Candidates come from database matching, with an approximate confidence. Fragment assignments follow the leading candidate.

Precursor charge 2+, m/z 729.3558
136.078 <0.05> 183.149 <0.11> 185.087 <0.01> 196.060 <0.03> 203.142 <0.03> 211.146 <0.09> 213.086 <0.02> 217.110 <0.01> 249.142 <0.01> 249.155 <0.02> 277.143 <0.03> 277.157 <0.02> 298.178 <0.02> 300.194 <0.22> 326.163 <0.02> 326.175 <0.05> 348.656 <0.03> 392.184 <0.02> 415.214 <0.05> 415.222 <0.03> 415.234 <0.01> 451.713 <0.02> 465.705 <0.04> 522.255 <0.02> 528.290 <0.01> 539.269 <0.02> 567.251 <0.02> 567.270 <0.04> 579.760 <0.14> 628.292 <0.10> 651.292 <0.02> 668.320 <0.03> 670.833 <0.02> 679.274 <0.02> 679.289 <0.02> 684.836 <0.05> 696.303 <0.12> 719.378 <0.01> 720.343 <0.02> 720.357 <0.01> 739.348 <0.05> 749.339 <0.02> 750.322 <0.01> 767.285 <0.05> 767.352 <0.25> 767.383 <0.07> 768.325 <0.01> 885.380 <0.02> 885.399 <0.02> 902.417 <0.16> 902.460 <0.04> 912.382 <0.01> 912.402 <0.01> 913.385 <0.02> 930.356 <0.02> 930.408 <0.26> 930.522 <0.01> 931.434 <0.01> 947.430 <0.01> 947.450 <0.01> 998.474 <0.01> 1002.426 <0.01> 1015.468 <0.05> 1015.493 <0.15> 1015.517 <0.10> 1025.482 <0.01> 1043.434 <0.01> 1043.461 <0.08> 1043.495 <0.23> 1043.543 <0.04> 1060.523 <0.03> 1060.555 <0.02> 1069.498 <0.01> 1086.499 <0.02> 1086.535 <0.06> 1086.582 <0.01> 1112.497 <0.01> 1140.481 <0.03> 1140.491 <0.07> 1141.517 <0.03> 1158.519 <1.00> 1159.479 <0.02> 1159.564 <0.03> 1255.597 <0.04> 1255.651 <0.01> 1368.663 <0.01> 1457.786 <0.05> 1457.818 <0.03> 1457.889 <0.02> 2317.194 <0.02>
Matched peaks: 203.142 = y2, 300.194 = y3, 415.222 = y4, 651.292 = y12 2+, 567.270 = b5, 696.303 = b6, 348.656 = b6 2+, 767.352 = b7, 930.408 = b8, 465.705 = b8 2+, 1043.495 = b9, 522.255 = b9 2+, 1158.519 = b10, 579.760 = b10 2+, 1255.597 = b11, 628.292 = b11 2+, 1368.663 = b12, 684.836 = b12 2+, 277.143 = b2-NH3, 679.274 = b6-NH3, 749.339 = b7-H2O, 750.322 = b7-NH3, 912.402 = b8-H2O, 913.385 = b8-NH3, 1025.482 = b9-H2O, 1140.491 = b10-H2O, 1141.517 = b10-NH3, 539.269 = a5, 739.348 = a7, 902.417 = a8, 720.343 = precursor-H2O 2+, 183.149 = internal PI-CO, 211.146 = internal PI, 213.086 = internal DP, 277.157 = internal YI, 326.175 = internal IDP, 392.184 = internal YID, 136.078 = Y immonium
Candidates, best first:
#1 RHGSEEAYIDPIA, secure, 99%
Mods: none
Theoretical neutral mass: 1456.6947 Da
Error: +1.6 ppm
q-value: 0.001
Organism: Homo sapiens
Neutral mass: 1456.697 Da
Residues the ladder does not order: H2-E5

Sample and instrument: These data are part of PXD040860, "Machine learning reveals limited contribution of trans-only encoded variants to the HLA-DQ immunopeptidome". Origin (species): Homo sapiens. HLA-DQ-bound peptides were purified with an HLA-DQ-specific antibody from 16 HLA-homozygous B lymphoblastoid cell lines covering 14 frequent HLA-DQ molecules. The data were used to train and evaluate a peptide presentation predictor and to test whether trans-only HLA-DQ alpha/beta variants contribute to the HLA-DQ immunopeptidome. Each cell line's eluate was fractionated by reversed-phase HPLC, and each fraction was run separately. Conditions of this sample: run type: fraction series; strain: IHW09084; material: HLA-homozygous B lymphoblastoid cells; medium: RPMI with 15% fetal bovine serum and sodium pyruvate; extract: HLA-DQ-bound peptides (SPVL3 antibody affinity eluate); fraction: RP-HPLC fraction 20. Undigested sample; no protease applied. Instrument | TripleTOF 5600.